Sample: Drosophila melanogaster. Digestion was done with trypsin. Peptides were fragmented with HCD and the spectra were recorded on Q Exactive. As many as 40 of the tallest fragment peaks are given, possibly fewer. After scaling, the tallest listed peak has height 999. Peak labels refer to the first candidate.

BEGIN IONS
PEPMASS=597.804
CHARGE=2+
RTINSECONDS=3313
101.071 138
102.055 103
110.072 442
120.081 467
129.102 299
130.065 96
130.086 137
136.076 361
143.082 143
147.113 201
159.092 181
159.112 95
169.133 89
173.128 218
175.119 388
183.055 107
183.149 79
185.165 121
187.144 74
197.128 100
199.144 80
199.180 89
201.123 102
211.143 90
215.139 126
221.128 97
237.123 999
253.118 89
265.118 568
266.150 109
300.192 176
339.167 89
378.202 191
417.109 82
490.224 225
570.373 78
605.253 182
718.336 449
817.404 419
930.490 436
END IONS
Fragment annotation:
ion	m/z
y1 +R	175.12
y4 +EAD	490.22
y5 +D	605.25
y6 +L	718.34
y7 +V	817.40
y8 +L	930.49
b2 +TY	265.12
b3 +L	378.20
a2	237.12
immonium E	102.06
immonium Y	136.08
Possible sequences:
1) TYLVLDEADR (50%)
2) TYIVLDEADR (50%)
The I/L forms fit the peaks equally well.
Precursor neutral mass: 1193.593 Da